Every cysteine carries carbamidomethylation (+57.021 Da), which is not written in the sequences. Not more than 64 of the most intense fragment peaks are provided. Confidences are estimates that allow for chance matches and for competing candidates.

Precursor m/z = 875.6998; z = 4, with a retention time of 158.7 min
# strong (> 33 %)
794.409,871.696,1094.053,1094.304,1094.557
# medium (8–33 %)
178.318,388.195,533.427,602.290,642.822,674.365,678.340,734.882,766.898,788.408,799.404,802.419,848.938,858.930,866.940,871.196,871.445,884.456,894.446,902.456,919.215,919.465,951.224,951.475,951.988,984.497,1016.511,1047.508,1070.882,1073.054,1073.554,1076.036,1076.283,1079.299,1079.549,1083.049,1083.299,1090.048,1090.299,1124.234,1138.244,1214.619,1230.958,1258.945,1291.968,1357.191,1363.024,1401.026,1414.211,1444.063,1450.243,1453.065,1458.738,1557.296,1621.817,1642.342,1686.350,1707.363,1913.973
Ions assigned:
- z30^3+, 1094.557
- precursor-17^4+ 13C, 871.696
- z14^2+, 794.409
- c10, 1073.554
- precursor-17^4+, 871.445
- z31^3+, 1138.244
- c27^2+, 1450.243
- y18^2+, 1016.511
- y15^2+, 866.940
- y17^2+, 951.988
- c18, 1913.973
- b16^2+, 848.938
- y16^2+, 902.456
- y19^2+, 1073.054
- z24^2+, 1357.191
- c29^2+, 1557.296
- y14^2+, 802.419
- b13^2+, 678.340
- c31^3+, 1124.234
- b14^2+, 734.882
- b17^2+, 884.456
- precursor-18^4+, 871.196
- z29^3+, 1070.882
- c30^2+, 1621.817
- z22^2+, 1214.619
- z15^2+, 858.930
- c7, 674.365
- y13^2+, 766.898
- b19^2+, 984.497
- c8, 788.408
- b15^2+, 799.404
- z5, 602.290
- z16^2+, 894.446
- z3, 388.195
- b21-17^2+, 1076.036
- z25^2+, 1414.211
- b12^2+, 642.822
Proposed peptide: AMAAIQANREDLALEVAEAISTLTNERDVEQK - 0.99
Modifications: none
Backbone bonds with an ion: 18 of 31
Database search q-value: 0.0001
Measured neutral mass: 3498.770 Da
Residues the ladder does not order: A4-A7, R9-E10, D11-L12, I20-R27, D28-V29

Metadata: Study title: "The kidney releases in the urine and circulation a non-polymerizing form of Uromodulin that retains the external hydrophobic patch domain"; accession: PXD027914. The sample: organism: Homo sapiens; method: Orbitrap Fusion Lumos, trypsin digest, EThcD. The digestion used trypsin. Fragment ions were generated by EThcD.